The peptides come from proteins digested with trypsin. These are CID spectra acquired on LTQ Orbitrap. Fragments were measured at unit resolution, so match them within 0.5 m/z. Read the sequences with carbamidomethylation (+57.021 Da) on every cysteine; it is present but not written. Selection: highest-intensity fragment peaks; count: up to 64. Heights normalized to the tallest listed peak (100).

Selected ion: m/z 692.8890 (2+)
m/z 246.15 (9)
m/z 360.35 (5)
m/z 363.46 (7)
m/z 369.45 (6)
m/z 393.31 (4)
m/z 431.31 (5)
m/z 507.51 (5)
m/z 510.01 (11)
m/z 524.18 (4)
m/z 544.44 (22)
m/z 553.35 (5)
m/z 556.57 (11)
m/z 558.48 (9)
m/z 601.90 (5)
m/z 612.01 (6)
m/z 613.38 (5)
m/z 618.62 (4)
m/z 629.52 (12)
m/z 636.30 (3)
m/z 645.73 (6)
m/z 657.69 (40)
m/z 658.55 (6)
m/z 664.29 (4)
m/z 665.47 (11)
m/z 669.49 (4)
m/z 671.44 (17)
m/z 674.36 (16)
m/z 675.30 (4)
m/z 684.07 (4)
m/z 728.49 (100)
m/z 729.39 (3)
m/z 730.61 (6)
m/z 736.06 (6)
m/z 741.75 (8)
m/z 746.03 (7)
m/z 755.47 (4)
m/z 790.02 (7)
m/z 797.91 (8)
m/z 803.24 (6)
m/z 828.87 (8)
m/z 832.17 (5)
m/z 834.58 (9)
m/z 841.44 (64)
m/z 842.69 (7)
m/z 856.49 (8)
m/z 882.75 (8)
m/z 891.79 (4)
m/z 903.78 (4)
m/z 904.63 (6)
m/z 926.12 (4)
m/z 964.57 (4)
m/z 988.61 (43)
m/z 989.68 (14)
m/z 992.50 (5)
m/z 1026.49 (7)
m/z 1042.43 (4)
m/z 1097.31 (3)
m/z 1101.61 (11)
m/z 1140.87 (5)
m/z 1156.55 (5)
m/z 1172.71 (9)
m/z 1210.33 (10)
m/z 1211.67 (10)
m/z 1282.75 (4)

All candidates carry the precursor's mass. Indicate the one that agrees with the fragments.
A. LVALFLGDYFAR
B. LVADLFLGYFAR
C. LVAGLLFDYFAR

Option A. Matches (b and y ions) = 14 for A, 10 for B and 9 for C.

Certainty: 99%
Matched peaks: y2 (246.15), a4 (369.45), y3 (393.31), b5 (544.44), y4 (556.57), a6 (629.52), b6 (657.69), b6 isotope (658.55), y5 (671.44), precursor-H2O++ (684.07), y6 (728.49), y6 isotope (729.39), y7 (841.44), y8 (988.61), y8 isotope (989.68), b9 (992.50), y9 (1101.61), y10 (1172.71)